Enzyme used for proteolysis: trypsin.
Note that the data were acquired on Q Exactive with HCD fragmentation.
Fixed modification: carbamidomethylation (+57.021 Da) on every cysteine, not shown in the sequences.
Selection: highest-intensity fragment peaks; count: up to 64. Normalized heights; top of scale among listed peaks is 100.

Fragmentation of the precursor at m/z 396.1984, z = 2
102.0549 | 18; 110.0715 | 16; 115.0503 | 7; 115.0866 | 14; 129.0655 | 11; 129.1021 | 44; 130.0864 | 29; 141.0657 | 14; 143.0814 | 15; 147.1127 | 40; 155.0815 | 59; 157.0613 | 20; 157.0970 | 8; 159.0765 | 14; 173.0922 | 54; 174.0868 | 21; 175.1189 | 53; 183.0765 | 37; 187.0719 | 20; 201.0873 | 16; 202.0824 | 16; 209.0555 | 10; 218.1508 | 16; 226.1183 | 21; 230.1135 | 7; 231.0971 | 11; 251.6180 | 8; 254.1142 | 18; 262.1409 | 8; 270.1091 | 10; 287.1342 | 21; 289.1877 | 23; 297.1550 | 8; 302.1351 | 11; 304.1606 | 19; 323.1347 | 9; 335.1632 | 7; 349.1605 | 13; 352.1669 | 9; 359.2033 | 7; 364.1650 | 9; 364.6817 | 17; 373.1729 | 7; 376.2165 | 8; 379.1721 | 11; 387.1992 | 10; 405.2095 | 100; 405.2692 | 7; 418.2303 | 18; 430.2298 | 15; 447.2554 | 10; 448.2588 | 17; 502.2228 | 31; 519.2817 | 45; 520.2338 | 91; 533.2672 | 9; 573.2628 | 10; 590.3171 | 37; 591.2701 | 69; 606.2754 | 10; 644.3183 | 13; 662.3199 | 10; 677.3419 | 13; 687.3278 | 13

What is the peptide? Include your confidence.
NSATEAAK, probability 99%

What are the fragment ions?
| m/z | ion |
|---|---|
| 519.28 | y5 |
| 129.10 | y1-18 |
| 147.11 | y1 |
| 590.32 | y6 |
| 130.09 | y1-17 |
| 289.19 | y3 |
| 174.09 | a2 |
| 418.23 | y4 |
| 102.05 | Imm-E |
| 202.08 | b2 |
| 218.15 | y2 |
| 677.34 | y7 |
| 387.20 | parent-18^2+ |

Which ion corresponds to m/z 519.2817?
m/z 519.2817 is assigned as y5, that is, the last 5 residues (TEAAK), charge 1+.

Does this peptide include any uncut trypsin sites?
No site was missed.